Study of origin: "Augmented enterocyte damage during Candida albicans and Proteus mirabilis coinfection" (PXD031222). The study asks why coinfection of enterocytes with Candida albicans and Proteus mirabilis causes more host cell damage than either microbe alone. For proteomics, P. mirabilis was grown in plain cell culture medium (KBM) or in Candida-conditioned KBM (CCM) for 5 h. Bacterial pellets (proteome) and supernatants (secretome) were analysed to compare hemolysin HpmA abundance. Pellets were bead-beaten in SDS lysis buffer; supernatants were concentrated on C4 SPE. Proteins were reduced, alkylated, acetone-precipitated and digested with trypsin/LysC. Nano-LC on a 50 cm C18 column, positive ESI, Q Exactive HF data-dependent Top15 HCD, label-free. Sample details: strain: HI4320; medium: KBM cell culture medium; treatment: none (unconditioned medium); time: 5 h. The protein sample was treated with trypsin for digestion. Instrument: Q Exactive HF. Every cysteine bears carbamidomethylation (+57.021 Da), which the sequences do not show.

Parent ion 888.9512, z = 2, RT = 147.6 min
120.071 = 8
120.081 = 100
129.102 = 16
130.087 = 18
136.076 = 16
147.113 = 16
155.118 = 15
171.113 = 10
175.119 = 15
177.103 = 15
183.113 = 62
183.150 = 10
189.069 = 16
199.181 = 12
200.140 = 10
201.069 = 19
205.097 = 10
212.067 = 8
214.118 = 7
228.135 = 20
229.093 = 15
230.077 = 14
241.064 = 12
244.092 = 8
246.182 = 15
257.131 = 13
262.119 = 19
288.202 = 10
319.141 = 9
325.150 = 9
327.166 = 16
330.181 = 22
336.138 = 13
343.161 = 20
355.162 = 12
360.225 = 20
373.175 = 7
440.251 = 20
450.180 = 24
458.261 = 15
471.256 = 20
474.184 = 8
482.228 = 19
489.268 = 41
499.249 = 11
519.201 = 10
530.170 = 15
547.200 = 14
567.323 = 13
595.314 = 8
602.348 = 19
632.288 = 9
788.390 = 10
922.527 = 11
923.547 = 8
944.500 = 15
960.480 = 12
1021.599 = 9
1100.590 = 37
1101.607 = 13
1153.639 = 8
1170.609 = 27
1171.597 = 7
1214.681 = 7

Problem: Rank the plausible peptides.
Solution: MGFNNLGVDNLIENVK [99%]

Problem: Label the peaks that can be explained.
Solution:
y1+: 147.11
y2+: 246.18
y3+: 360.23
y4+: 489.27
y5+: 602.35
y8+: 944.50
y10+: 1100.59
b2+: 189.07
b3+: 336.14
b4+: 450.18
y1-H2O+: 129.10
y1-NH3+: 130.09
y4-H2O+: 471.26
b5-NH3+: 547.20
int. GFN: 319.14
int. DNL: 343.16
Imm-F: 120.08

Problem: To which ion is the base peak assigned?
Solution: The annotation at m/z 120.081 is Imm-F, which stands for the immonium ion of phenylalanine.

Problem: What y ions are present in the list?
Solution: y1, y2, y3, y4, y5, y8 and y10.

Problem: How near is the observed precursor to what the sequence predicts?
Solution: Against the calculated m/z of 888.9511, the error is +0.1 ppm.

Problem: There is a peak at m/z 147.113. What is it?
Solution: That's y1+ at m/z 147.113, in other words the last residue (K), charge 1+.